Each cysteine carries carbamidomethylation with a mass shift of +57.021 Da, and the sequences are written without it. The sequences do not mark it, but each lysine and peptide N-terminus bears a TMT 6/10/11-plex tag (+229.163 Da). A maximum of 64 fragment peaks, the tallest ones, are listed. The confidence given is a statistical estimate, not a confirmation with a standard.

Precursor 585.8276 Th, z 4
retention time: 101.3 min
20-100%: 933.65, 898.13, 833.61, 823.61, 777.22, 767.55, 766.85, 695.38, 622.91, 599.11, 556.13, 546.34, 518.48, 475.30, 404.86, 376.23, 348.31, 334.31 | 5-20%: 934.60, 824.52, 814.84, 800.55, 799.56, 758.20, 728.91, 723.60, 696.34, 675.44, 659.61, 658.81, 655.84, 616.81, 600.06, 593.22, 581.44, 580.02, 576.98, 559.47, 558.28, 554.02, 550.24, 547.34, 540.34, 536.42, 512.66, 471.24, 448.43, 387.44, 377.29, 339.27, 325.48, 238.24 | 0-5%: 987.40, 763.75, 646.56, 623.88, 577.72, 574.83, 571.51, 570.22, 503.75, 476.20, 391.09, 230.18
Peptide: IQSHISENREEIEAVK (prob. 99%)
PTMs: only the fixed ones
Elemental formula: C95[13C]8H172N26[15N]2O33
Calculated mass: 2339.2851 Da
Error: -1.6 ppm
Backbone bonds with an ion: 11 of 15
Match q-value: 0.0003
Protein: Guanine deaminase (Gda, Q9WTT6)
Location: 237-252
Protein's organism: Rattus norvegicus
Termini: one end was not made by the enzyme
Order taken from the database: I1-Q2, N8-E11
Annotated peaks:
mz,ion
238.24,y_2^2
348.31,b_4^2
376.23,y_1
377.29,y_1 isotope
404.86,b_5^2
448.43,b_6^2
471.24,b_2
475.30,y_2
476.20,y_2 isotope
518.48,b_11^3
540.34,b_3-H2O
546.34,y_3
547.34,y_3 isotope
556.13,b_12^3
558.28,b_3
559.47,b_3 isotope
599.11,b_13^3
622.91,b_14^3
655.84,b_15^3
658.81,y_9^2
675.44,y_4
695.38,b_4
696.34,b_4 isotope
723.60,y_10^2
766.85,y_11^2
777.22,b_11^2
823.61,y_12^2
833.61,b_12^2
898.13,b_13^2
933.65,b_14^2

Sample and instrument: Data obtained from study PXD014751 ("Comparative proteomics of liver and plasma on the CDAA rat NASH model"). The sample under study is from Rattus norvegicus. Digested with trypsin. Peptides were fragmented with CID and the spectra were recorded on Orbitrap Fusion Lumos. Fragments were measured at unit resolution, so match them within 0.5 m/z.